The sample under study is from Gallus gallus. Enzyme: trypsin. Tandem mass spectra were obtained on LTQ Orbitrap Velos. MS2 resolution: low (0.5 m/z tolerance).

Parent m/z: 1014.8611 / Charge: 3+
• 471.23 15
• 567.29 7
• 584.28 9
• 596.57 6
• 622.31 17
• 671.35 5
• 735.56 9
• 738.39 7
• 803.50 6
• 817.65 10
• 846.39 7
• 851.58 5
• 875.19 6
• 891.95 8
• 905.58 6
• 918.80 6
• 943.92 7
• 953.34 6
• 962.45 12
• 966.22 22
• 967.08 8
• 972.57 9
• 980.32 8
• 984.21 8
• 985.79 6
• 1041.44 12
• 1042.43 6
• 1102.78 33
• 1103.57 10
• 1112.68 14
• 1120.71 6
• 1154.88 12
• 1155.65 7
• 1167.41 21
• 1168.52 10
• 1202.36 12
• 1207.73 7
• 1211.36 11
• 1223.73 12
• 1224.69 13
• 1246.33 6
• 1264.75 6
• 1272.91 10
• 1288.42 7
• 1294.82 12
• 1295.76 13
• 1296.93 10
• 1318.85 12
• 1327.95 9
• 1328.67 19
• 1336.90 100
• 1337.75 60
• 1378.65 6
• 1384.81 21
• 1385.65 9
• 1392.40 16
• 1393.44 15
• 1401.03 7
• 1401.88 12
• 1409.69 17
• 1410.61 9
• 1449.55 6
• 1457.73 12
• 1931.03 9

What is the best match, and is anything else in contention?
KIEPELESDAPVTSHDSSTNGLISFIKK
How sure: 99%

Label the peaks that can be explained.
y5 (622.31), y6 or y21 3+ (735.56), y15 2+ or b15 2+ (817.65), b16 2+ (875.19), y8 (905.58), b18 2+ (962.45), y18 2+ or b27 3+ (966.22), b9 (1041.44), b9 iso1 (1042.43), y21 2+ (1102.78), y10 (1120.71), b22 2+ (1154.88), y22 2+ (1167.41), y11 (1207.73), b23 2+ (1211.36), y23 2+ (1223.73), y24 2+ (1288.42), y12 (1294.82), y25 2+ (1336.90), b26 2+ (1384.81), y26 2+ (1401.03), y13 or b13 (1409.69), y27 2+ (1457.73), y18 (1931.03)

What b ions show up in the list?
b9, b16, b18, b22, b23 and b26.

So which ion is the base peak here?
The ion y25 2+ gives the peak at m/z 1336.90; it corresponds to the last 25 residues (PELESDAPVTSHDSSTNGLISFIKK), charge 2+.

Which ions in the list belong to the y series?
y5, y8, y10, y11, y12, y18, y21, y22, y23, y24, y25, y26 and y27.

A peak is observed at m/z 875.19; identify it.
The signal at m/z 875.19 is annotated b16 2+: the first 16 residues (KIEPELESDAPVTSHD), charge 2+.